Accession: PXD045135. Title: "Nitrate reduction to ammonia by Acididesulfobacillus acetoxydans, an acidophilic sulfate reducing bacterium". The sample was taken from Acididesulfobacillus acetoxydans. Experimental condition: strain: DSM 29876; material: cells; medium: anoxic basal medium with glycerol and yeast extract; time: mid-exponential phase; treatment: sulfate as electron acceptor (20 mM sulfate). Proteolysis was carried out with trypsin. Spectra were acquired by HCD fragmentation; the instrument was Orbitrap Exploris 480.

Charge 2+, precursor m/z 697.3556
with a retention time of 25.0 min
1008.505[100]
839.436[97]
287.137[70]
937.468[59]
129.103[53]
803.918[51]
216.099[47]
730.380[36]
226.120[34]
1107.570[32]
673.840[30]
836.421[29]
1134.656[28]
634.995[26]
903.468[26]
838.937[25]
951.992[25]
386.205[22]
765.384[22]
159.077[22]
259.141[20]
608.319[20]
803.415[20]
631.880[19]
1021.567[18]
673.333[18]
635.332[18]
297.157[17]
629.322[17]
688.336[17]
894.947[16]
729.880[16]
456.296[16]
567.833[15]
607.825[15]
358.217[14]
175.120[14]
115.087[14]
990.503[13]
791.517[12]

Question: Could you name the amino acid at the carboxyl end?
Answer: The residue is lysine (K).

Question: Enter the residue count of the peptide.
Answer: Peptide length = 14 residues.

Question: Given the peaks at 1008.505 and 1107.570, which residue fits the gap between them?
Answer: Difference 99.065, in line with valine (V) (residue mass 99.068).

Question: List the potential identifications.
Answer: TGGAVATAFDQIDK
ID confidence: confident, 99%

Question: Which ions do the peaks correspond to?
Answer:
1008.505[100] y9
839.436[97] n/a
287.137[70] b4
937.468[59] y8
129.103[53] y1-H2O
803.918[51] n/a
216.099[47] b3
730.380[36] n/a
226.120[34] n/a
1107.570[32] y10
673.840[30] n/a
836.421[29] y7
1134.656[28] n/a
634.995[26] n/a
903.468[26] n/a
838.937[25] n/a
951.992[25] n/a
386.205[22] b5
765.384[22] y6
159.077[22] b2
259.141[20] a4
608.319[20] n/a
803.415[20] n/a
631.880[19] n/a
1021.567[18] n/a
673.333[18] n/a
635.332[18] n/a
297.157[17] n/a
629.322[17] n/a
688.336[17] n/a
894.947[16] n/a
729.880[16] n/a
456.296[16] n/a
567.833[15] n/a
607.825[15] n/a
358.217[14] n/a
175.120[14] n/a
115.087[14] n/a
990.503[13] y9-H2O
791.517[12] n/a

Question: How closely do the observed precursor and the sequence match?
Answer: +5.8 ppm, based on a calculated m/z of 697.3515.